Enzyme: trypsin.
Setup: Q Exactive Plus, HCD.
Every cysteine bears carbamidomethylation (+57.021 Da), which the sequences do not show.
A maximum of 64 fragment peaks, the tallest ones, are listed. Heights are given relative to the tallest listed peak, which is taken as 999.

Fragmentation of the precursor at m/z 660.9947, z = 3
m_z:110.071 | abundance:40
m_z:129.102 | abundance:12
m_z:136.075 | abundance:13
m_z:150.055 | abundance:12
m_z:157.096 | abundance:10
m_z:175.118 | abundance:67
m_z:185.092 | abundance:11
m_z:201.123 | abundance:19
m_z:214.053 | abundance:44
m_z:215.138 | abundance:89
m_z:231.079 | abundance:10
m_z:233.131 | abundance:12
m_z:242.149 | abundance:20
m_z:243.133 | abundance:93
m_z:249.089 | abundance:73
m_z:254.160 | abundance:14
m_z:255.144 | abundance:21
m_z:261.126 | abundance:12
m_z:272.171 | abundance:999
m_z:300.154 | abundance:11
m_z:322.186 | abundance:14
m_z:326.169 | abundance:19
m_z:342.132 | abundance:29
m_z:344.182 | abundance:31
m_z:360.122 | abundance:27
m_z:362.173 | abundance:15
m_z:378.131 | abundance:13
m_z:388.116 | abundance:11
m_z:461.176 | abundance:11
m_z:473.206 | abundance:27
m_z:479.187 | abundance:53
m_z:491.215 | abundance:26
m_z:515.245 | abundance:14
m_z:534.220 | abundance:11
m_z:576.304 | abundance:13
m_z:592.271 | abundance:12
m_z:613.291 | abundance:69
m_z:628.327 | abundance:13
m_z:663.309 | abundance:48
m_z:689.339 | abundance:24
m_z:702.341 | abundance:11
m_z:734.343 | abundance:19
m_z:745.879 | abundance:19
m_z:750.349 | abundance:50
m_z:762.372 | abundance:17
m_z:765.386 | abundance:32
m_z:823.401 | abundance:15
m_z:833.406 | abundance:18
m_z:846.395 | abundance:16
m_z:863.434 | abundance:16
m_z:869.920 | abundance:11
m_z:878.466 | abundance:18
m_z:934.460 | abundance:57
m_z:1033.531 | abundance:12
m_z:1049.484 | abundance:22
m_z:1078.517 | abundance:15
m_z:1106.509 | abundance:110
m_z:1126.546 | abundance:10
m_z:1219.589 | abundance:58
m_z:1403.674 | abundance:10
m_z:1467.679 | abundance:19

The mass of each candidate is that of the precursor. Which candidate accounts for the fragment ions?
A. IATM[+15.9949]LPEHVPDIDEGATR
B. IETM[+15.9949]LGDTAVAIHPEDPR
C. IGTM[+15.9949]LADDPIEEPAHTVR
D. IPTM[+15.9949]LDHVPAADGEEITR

IETM[+15.9949]LGDTAVAIHPEDPR, labeled B.

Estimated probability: 0.99
Peak annotations:
H immonium	110.071
y1	175.118
a2	215.138
internal TM[+15.9949]-H2O	231.079
internal M[+15.9949]L-CO	233.131
internal AVA	242.149
b2	243.133
internal TM[+15.9949]	249.089
y2-H2O	254.160
y2-NH3	255.144
internal M[+15.9949]L	261.126
y2	272.171
internal AIH	322.186
b3-H2O	326.169
b3	344.182
internal ETM[+15.9949]-H2O	360.122
internal TM[+15.9949]L	362.173
internal ETM[+15.9949]	378.131
b4-H2O	473.206
internal HPED	479.187
b4	491.215
y5	613.291
y13 2+	689.339
y14 2+	745.879
y6	750.349
y7	863.434
y16 2+	869.920
y9	1033.531